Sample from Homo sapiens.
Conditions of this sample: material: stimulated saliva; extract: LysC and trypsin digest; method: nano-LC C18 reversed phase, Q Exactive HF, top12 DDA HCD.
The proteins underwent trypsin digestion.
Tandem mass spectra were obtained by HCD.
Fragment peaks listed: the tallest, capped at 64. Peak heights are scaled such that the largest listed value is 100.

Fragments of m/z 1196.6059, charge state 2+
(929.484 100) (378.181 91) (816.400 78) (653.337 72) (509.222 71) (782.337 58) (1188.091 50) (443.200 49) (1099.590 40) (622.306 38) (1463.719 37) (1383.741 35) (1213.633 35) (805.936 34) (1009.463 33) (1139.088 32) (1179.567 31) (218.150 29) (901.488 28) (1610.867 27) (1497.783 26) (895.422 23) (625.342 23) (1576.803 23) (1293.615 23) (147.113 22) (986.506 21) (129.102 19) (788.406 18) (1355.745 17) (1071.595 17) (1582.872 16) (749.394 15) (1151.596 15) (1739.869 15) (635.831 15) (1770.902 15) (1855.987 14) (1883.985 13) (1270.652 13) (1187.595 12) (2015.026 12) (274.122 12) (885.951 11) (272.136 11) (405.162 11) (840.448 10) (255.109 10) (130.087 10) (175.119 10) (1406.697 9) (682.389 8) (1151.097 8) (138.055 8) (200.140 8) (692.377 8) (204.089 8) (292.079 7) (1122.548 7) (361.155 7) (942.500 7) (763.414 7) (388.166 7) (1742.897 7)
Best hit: DRGNPIYLGLNGLNLC(cam)LMC(cam)AK - almost certain
Modified residues: carbamidomethylation on C16 and carbamidomethylation on C19 | Molecular formula: C102H170N30O30S3 | Matched intensity: 95% | Source protein: Interleukin-36 alpha (IL36A, Q9UHA7) | Location: 58-78 | Order taken from the database: G3-N4, P5-I6
Labelled peaks: b8 (929.484); y3 (378.181); b7 (816.400); b6 (653.337); y4 (509.222); y6 (782.337); p-NH3++ (1188.091); b4 (443.200); b10 (1099.590); y5 (622.306); y13 (1463.719); b13 (1383.741); b11 (1213.633); b15++ (805.936); y8 (1009.463); y20++ (1139.088); y10 (1179.567); y2 (218.150); a8 (901.488); b15 (1610.867); b14 (1497.783); y7 (895.422); a6 (625.342); y14 (1576.803); y11 (1293.615); y1 (147.113); b9 (986.506); y1-H2O (129.102); a7 (788.406); a13 (1355.745); a10 (1071.595); a15 (1582.872); b14++ (749.394); y15 (1739.869); b12++ (635.831); b16 (1770.902); a17 (1855.987); b17 (1883.985); b12 (1270.652); p-H2O++ (1187.595); b18 (2015.026); int LC(cam) (274.122); b16++ (885.951); b2 (272.136); int C(cam)LM (405.162); b2-NH3 (255.109); y1-NH3 (130.087); y12 (1406.697); y2-H2O (200.140); b13++ (692.377); int MC(cam) (292.079); y9 (1122.548); y3-NH3 (361.155); b17++ (942.500); int NLC(cam) (388.166); a16 (1742.897)